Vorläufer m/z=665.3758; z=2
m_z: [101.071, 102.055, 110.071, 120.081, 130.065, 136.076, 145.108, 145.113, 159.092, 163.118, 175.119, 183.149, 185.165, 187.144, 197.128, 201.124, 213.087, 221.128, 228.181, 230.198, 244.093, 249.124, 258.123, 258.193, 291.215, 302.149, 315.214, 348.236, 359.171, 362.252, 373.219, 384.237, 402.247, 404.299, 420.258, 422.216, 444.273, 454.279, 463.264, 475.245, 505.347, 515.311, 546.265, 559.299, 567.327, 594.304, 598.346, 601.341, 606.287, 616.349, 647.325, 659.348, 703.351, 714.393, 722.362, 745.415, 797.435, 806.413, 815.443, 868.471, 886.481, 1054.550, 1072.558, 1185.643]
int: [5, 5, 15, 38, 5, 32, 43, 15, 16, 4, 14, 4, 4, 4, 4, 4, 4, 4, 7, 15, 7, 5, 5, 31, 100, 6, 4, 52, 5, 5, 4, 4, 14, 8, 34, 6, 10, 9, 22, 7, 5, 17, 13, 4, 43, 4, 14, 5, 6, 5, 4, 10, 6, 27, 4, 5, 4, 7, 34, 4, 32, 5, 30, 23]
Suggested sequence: [+144.1021]-LWATFFEK[+144.1021], probability 99%
Mods: an iTRAQ 4-plex tag on the N-terminus and an iTRAQ 4-plex tag on K8
Calculated mass: 1328.7372 Da
Error: -0.1 ppm
Share of listed intensity explained: 61%
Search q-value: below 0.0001
Species: Mus musculus
Neutral mass: 1328.737 Da
Order not shown by the fragments: none
Peak identities: 291.215 is y1; 420.258 is y2; 567.327 is y3; 714.393 is y4; 815.443 is y5; 886.481 is y6; 1072.558 is y7; 258.193 is b1; 444.273 is b2; 515.311 is b3; 402.247 is y2-18; 797.435 is y5-18; 868.471 is y6-18; 1054.550 is y7-18; 598.346 is b4-18; 745.415 is b5-18; 230.198 is a1; 221.128 is int(TF-28); 249.124 is int(TF); 258.123 is int(WA); 359.171 is int(WAT); 102.055 is E immonium; 120.081 is F immonium; 159.092 is W immonium; 145.108 is whole tag

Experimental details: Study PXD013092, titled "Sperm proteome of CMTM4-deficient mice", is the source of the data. The material is from Mus musculus. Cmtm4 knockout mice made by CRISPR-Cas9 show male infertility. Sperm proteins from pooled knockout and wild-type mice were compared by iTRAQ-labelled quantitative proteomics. Experimental condition: material: sperm; itraq mix: Cmtm4 knockout and wild type. Proteolysis was carried out with trypsin. Note that the instrument was Q Exactive.